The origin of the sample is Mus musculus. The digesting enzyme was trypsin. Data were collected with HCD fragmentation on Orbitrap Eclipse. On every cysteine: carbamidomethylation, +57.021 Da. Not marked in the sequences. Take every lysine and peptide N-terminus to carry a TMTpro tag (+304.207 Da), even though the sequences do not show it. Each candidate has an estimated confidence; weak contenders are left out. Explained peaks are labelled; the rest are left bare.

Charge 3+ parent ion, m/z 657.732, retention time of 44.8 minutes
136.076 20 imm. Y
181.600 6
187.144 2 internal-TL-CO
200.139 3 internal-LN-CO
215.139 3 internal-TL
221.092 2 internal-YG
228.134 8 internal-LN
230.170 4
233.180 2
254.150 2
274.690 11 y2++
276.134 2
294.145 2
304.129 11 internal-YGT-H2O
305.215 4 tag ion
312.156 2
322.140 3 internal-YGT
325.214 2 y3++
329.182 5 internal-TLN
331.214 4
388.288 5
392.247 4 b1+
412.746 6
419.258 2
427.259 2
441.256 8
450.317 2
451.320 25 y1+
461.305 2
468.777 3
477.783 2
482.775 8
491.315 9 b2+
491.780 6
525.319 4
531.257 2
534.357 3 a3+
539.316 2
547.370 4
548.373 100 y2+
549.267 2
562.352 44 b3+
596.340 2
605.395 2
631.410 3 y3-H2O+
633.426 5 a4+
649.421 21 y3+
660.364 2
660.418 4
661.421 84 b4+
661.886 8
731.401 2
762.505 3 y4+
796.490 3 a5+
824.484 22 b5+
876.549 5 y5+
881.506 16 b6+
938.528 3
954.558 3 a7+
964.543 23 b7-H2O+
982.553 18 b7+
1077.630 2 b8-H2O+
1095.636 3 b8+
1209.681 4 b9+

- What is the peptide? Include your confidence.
  SVAVYGTLNLTPK (confidence 99%)

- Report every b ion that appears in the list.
  b1, b2, b3, b4, b5, b6, b7, b8 and b9.

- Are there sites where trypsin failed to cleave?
  Missed sites: 0.

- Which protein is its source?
  Asparagine--tRNA ligase, cytoplasmic (Nars1, Q8BP47), residues 189 to 201.